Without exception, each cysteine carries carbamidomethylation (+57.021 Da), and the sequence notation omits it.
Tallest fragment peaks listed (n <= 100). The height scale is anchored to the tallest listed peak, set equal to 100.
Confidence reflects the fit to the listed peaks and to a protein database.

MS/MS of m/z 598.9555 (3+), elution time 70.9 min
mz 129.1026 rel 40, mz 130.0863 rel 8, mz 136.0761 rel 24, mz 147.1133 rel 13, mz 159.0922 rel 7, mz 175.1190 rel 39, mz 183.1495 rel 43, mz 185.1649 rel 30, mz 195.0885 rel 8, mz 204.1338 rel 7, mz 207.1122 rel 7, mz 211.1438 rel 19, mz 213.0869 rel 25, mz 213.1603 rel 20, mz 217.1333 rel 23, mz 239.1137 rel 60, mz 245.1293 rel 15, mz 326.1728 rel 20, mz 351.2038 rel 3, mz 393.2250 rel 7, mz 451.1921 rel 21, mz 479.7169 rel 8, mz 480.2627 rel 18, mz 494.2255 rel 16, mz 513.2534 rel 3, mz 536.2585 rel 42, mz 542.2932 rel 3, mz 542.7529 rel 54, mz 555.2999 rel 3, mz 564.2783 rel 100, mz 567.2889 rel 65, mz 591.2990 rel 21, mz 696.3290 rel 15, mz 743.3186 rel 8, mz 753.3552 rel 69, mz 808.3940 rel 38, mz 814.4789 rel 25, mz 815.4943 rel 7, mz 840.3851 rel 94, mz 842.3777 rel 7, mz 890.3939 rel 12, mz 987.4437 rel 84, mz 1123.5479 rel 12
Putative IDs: {"THPDIPFFSGESSFAR": 0.99}
Modified residues: none; Calculated monoisotopic mass: 1793.8373 Da; Error: +4.1 ppm; Observed mass: 1793.845 Da
Annotated peaks: 564.2783 = b5 | 840.3851 = y8 | 987.4437 = y9 | 753.3552 = y7 | 567.2889 = y5 | 239.1137 = b2 | 183.1495 = int(IP-CO) | 175.1190 = y1 | 808.3940 = b7 | 213.0869 = int(PD) | 217.1333 = int(PF-CO) | 451.1921 = b4 | 326.1728 = int(PDI) | 211.1438 = int(IP) | 480.2627 = y4 | 494.2255 = y9++ | 696.3290 = y6 | 245.1293 = int(PF) | 393.2250 = y3

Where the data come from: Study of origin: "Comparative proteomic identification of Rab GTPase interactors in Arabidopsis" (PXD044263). Sample from Arabidopsis thaliana. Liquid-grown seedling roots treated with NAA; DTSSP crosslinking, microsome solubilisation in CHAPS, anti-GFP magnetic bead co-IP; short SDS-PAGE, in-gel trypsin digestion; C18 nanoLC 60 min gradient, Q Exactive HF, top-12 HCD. The digesting enzyme was trypsin.